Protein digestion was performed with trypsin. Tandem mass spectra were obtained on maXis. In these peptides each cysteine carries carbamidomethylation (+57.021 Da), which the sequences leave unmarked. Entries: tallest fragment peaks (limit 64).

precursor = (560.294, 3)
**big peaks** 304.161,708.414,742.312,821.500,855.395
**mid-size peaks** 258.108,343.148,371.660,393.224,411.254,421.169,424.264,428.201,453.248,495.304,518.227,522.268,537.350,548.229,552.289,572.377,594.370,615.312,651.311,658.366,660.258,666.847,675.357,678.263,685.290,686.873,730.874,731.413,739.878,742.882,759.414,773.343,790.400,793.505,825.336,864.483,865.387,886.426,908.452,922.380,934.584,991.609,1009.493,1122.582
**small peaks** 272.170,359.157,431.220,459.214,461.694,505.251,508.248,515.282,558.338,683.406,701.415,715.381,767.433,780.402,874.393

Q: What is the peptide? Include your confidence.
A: VTEQVLTEKEEAFR
Confidence: 0.99

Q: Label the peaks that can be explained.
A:
y3+ +AFR	393.224
y4+ +E	522.268
y5+ +E	651.311
y7+ +EK	908.452
y8+ +T	1009.493
y8++	505.251
y9+ +L	1122.582
y11++ +QV	675.357
y12++ +E	739.878
y13++ +T	790.400
y11-NH3++	666.847
y12-H2O++	730.874
Likely also present: RGPLLGNIIGHEDER/3 at m/z 559.30, with y2+ 304.161, b4+ 424.264, b5+ 537.350, y4+ 548.229, b6+ 594.370, y5+ 685.290, b7+ 708.414, y6+ 742.312, b8+ 821.500, y7+ 855.395, b9+ 934.584, b10+ 991.609